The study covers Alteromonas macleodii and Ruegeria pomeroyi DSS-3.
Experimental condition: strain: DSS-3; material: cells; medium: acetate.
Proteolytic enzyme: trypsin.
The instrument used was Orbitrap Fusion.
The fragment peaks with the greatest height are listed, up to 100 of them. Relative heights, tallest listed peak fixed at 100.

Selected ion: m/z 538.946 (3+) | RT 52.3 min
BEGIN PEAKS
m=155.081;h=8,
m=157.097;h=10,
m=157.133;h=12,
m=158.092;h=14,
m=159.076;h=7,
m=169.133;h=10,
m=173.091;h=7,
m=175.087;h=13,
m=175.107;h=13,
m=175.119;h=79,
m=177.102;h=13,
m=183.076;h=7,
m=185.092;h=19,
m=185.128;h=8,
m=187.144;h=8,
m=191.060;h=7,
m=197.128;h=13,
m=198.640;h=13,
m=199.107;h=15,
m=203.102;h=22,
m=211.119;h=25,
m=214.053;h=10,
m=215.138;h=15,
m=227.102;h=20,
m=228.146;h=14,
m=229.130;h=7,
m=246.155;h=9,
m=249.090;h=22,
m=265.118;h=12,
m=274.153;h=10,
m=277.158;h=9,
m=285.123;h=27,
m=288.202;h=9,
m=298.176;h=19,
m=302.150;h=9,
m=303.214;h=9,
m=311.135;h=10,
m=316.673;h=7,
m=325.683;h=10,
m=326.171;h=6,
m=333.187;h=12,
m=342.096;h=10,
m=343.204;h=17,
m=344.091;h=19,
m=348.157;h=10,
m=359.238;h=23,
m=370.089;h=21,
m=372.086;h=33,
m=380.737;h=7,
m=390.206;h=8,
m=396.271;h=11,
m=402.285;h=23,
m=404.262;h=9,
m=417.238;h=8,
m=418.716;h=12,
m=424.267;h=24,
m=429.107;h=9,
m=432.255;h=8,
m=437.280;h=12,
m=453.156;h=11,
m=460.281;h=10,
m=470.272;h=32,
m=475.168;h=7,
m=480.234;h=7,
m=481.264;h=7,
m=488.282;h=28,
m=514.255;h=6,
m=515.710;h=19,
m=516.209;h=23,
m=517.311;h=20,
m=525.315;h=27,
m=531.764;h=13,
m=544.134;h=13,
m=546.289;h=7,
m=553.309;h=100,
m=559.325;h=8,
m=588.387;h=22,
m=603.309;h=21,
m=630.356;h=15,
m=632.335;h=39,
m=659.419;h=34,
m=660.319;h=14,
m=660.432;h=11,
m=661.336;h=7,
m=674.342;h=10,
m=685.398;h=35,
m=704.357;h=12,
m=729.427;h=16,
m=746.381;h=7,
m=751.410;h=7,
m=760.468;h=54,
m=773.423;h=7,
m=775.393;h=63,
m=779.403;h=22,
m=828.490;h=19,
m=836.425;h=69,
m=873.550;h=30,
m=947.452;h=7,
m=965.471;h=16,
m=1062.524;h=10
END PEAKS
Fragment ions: y1 at 175.119, y2 at 303.214, y3 at 402.285, y4 at 517.311, y5 at 632.335, y5^2 at 316.673, y8 at 965.471, y9 at 1062.524, y9^2 at 531.764, b2 at 228.146, b4 at 424.267, b5 at 553.309, b5^2 at 277.158, b6^2 at 325.683, b7 at 779.403, b7^2 at 390.206, b8 at 836.425, b8^2 at 418.716, y1-17 at 158.092, y8-18 at 947.452, b2-17 at 211.119, a4 at 396.271, a5 at 525.315, a7 at 751.410, int(PVE) at 326.171
Call: ARPVEPEGFDDVKR
Estimated probability: 0.99
Formula: C70H111N21O23
Explained intensity: 34%
Backbone bonds with an ion: 11 of 13
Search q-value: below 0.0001
Protein: Pyridoxal-phosphate dependent enzyme (SPOA0435, Q5LKE6)
Protein positions: 202-215
Protein's organism: Ruegeria pomeroyi
Order taken from the database: A1-R2, P3-V4